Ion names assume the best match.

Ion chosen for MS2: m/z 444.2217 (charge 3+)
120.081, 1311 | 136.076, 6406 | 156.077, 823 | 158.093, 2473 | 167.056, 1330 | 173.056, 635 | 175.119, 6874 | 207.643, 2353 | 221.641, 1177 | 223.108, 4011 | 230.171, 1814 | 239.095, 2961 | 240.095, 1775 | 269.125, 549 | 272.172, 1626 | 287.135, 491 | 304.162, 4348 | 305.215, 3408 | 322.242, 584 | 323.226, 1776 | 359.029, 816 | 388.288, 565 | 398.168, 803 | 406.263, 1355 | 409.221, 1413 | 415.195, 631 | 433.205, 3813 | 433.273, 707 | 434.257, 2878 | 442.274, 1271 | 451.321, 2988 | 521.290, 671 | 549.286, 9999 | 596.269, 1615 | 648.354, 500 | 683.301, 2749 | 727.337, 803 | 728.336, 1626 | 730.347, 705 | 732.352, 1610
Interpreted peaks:
| m/z | ion |
|---|---|
| 175.119 | y1 |
| 304.162 | y2 |
| 433.205 | y3 |
| 596.269 | y4 |
| 683.301 | y5 |
| 434.257 | b1 |
| 549.286 | b2 |
| 648.354 | b3 |
| 158.093 | y1-NH3 |
| 287.135 | y2-NH3 |
| 415.195 | y3-H2O |
| 406.263 | a1 |
| 521.290 | a2 |
| 136.076 | imm(Y) |
| 305.215 | intact tag |
Assignment: (+304.21)-EDVSYEER
Reliability: almost certain, 99%
Elemental formula: C50[13C]7H88N12[15N]2O22 | Theoretical neutral mass: 1329.6373 Da | Error: +4.5 ppm | Explained intensity: 57% | Bond coverage: 7 of 7 | Precursor neutral mass: 1329.643 Da | Residues whose order the peaks leave open: none

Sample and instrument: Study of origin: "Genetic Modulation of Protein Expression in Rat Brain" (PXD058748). The biological source of the sample is Rattus norvegicus. Sample details: material: whole brain. The digesting enzyme was trypsin. MS instrument: Orbitrap Fusion | fragmentation: HCD.